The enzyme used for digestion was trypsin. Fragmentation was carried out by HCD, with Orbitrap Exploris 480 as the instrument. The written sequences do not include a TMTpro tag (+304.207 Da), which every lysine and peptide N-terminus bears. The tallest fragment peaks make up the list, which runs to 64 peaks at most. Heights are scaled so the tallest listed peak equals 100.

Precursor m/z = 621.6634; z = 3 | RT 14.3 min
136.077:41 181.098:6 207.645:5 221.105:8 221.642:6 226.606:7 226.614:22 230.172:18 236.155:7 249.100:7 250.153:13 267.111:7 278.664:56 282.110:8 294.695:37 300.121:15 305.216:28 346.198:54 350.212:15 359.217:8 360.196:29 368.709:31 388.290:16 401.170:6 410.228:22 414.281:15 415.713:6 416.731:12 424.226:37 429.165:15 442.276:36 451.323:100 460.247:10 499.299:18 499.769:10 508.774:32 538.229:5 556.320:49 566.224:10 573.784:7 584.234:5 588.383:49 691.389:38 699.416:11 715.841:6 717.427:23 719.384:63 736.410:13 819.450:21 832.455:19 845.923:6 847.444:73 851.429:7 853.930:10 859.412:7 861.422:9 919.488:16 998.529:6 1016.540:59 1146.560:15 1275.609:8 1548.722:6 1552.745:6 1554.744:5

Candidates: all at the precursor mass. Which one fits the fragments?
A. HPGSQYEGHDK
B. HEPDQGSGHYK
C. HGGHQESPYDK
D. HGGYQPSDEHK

It's D: HGGYQPSDEHK. Counting the matched b and y ions gives 3 for A, 3 for B, 7 for C and 24 for D.

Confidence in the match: near certain, 99%
Fragment annotation:
136.08  imm(Y)
221.64  b1 2+
249.10  internal EH-H2O
250.15  b2 2+
267.11  internal EH
278.66  b3 2+
282.11  internal PSD-H2O
294.70  y2 2+
300.12  internal PSD
305.22  cleaved tag
350.21  y3-H2O 2+
359.22  y3 2+
360.20  b4 2+
414.28  a1
415.71  b5-NH3 2+
416.73  y4 2+
424.23  b5 2+
429.17  internal PSDE
442.28  b1
451.32  y1
460.25  y5 2+
499.30  b2
499.77  y6-H2O 2+
508.77  y6 2+
556.32  b3
566.22  internal PSDEH
573.78  b8 2+
588.38  y2
691.39  a4
699.42  y3-H2O
717.43  y3
719.38  b4
819.45  a5
832.46  y4
847.44  b5
919.49  y5
998.53  y6-H2O
1016.54  y6
1146.56  b8
1275.61  b9